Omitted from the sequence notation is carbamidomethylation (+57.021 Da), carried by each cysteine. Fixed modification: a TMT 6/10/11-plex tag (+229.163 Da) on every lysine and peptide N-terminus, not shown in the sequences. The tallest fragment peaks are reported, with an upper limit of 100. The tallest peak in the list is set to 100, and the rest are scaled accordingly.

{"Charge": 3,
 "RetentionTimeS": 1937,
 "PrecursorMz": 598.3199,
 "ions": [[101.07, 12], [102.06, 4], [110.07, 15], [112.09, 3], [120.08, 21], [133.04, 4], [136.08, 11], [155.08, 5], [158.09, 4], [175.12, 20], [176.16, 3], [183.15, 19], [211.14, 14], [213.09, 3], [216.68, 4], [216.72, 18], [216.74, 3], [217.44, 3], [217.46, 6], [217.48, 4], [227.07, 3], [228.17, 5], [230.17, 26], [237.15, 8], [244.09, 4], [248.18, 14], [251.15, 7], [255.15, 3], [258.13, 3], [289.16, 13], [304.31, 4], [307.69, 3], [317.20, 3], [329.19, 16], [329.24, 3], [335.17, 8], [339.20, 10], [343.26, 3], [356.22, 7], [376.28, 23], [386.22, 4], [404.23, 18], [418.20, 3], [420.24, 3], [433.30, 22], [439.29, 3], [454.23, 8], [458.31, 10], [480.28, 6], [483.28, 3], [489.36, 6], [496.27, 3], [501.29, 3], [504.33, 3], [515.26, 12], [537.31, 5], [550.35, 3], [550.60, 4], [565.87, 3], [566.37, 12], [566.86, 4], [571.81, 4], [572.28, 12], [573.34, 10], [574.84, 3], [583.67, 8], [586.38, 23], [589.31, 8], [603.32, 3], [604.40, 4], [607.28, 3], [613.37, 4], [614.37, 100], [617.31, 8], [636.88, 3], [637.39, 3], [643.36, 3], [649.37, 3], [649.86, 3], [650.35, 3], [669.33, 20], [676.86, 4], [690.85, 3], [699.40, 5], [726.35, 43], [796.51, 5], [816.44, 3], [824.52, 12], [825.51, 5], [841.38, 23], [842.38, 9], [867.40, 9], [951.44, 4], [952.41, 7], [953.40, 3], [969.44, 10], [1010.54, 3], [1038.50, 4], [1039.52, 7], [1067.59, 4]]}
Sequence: SSPLPLQDGPGPEGGR
Estimated confidence: 0.99
Modified residues: only the fixed ones | Chemical formula: C74[13C]4H126N21[15N]O26 | Calculated mass: 1791.9318 Da | Precursor error: +3.4 ppm | Backbone bonds with an ion: 13 of 15
Annotation:
- immonium Q, 101.07
- immonium E, 102.06
- immonium R-NH3, 112.09
- y1-NH3, 158.09
- y1, 175.12
- tag ion, 230.17
- EGG internal, 244.09
- y5^2, 258.13
- y3, 289.16
- b1, 317.20
- y7^2, 335.17
- PLQ internal, 339.20
- b2-H2O, 386.22
- b2, 404.23
- y4, 418.20
- PLQD internal, 454.23
- b3-H2O, 483.28
- b3, 501.29
- y5, 515.26
- y6, 572.28
- a4, 586.38
- b4, 614.37
- y7, 669.33
- y8, 726.35
- b6, 824.52
- y9, 841.38
- y10-H2O, 951.44
- y10-NH3, 952.41
- y10, 969.44
- b8, 1067.59

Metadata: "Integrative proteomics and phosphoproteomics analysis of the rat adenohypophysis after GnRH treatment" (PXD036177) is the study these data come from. Taxon: Rattus norvegicus. The sample: material: adenohypophysis; multiplexed conditions: negative control and GnRH (gonadorelin) treated. Enzyme used for proteolysis: trypsin. Spectra were acquired by HCD fragmentation; the instrument was Q Exactive HF.